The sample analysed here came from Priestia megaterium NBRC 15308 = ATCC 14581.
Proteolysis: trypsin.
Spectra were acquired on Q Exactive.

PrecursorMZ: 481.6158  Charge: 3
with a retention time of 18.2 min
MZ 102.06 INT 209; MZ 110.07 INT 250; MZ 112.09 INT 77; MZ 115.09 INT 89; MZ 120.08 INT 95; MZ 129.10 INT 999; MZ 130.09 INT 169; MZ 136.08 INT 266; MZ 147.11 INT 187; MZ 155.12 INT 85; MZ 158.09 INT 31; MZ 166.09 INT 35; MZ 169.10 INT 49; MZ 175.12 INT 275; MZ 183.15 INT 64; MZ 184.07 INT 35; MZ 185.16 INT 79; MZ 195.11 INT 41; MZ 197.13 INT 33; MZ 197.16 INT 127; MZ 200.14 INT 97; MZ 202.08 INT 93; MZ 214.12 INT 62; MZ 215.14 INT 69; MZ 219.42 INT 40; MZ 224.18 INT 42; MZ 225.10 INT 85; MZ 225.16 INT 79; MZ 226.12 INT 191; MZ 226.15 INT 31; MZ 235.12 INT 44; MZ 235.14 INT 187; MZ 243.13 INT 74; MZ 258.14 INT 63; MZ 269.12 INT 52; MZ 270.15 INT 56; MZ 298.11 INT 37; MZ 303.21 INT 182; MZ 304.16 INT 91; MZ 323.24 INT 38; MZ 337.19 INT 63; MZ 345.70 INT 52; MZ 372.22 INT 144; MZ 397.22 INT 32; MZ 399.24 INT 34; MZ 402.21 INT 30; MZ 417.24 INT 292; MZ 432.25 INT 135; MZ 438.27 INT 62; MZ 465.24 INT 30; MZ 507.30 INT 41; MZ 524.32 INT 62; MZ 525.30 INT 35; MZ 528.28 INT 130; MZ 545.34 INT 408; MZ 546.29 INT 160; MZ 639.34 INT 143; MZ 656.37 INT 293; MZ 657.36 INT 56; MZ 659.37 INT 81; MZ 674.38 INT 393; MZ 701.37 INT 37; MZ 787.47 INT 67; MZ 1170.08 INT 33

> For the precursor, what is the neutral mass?
Using (m/z − 1.00728) × 3, the mass is 1441.826 Da.

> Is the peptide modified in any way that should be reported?
No, nothing to report.

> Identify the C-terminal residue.
K (lysine).

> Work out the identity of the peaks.
102.06 = E immonium, 112.09 = R-NH3 immonium, 129.10 = y1-H2O, 130.09 = y1-NH3, 147.11 = y1, 224.18 = b2-H2O, 225.16 = b2-NH3, 303.21 = y2, 323.24 = b3-H2O, 432.25 = y3, 438.27 = b4-NH3, 524.32 = b5-H2O, 525.30 = b5-NH3, 528.28 = EIER internal, 545.34 = y4, 639.34 = b6-NH3, 656.37 = b6, 657.36 = y5-NH3, 674.38 = y5, 787.47 = y6

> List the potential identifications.
1. KIVNSNIEIERK [firm, 99%]

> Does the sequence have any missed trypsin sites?
Cleavage did not occur after K1 and R11; the total is 2.

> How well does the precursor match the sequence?
Computed m/z 481.6157, giving +0.2 ppm error.